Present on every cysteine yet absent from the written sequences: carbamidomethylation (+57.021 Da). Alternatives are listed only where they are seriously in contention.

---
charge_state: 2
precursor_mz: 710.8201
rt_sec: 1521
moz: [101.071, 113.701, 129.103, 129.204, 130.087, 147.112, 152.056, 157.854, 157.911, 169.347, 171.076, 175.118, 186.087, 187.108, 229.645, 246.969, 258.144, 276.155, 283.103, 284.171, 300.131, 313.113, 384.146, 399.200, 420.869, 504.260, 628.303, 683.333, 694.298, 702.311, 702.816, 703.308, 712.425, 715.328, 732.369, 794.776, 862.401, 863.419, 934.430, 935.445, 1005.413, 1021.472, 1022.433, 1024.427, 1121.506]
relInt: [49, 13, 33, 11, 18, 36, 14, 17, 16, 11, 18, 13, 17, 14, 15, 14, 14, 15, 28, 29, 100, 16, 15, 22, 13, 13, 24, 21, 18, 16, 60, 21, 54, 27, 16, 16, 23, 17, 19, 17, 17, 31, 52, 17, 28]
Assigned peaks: y1 = 147.112, y2 = 284.171, y5 = 628.303, y6 = 715.328, y7 = 862.401, y9 = 1121.506, b3 = 300.131, b4 = 399.200, b9 = 1022.433, y1-H2O = 129.103, y1-NH3 = 130.087, b3-NH3 = 283.103, b9-NH3 = 1005.413, precursor-NH3²⁺ = 702.311, Q immonium = 101.071
Proposed peptide: NGQVCFSTQDHK
Posterior probability: 99%
Modifications: only the fixed ones
Molecular formula: C58H89N19O21S
Monoisotopic mass: 1419.6201 Da
Share of listed intensity explained: 47%
Cleavages seen: 8 of 11
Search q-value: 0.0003
Neutral mass: 1419.626 Da
Order not fixed by the main ion series: N1-Q3, T8-Q9

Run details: This sample is of Mus musculus origin. Sample details: material: retina; genotype: wild type; health: healthy; time: postnatal day 38; setting: dark rearing to postnatal day 28, then cyclic light rearing for 9 days; sex: female. Cleavage enzyme: trypsin. Spectra were acquired by HCD fragmentation; the instrument was Q Exactive.